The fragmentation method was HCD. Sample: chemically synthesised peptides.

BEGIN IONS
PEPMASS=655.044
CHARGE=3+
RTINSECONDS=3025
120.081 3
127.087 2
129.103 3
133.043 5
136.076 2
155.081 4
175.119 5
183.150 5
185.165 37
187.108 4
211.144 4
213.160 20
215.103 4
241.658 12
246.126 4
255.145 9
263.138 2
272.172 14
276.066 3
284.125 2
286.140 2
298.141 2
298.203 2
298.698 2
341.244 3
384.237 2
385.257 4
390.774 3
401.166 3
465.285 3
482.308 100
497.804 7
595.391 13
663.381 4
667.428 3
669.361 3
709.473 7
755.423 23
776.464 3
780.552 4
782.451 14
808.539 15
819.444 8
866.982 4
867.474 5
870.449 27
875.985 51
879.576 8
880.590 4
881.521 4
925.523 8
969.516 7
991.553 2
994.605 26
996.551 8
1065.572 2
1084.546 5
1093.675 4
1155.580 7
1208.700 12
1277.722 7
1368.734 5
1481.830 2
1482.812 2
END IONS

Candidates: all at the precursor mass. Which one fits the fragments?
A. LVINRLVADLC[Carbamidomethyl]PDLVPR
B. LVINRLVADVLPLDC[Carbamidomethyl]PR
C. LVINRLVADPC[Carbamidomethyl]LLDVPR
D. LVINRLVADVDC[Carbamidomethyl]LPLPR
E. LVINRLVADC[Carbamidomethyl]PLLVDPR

LVINRLVADVDC[Carbamidomethyl]LPLPR, labeled D. Matched b and y fragment ions: 15 for A, 17 for B, 15 for C, 25 for D and 15 for E.

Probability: 99%
What each peak is: y1 175.119, y2 272.172, y3 385.257, y4 482.308, y4++ 241.658, y5 595.391, y5++ 298.203, y6 755.423, y7 870.449, y8 969.516, y9 1084.546, y10 1155.580, y14++ 819.444, y15++ 875.985, y16++ 925.523, b2 213.160, b5++ 298.698, b6 709.473, b7 808.539, b8 879.576, b9 994.605, b9++ 497.804, b10 1093.675, b11 1208.700, b12 1368.734, y2-NH3 255.145, y4-NH3 465.285, y15-H2O++ 866.982, y15-NH3++ 867.474, a2 185.165, internal LP-CO 183.150, internal DV-CO 187.108, internal LP 211.144, internal DV 215.103, internal DC[Carbamidomethyl] 276.066, internal VAD 286.140, internal INR 384.237, internal ADVD 401.166, imm C(cam) 133.043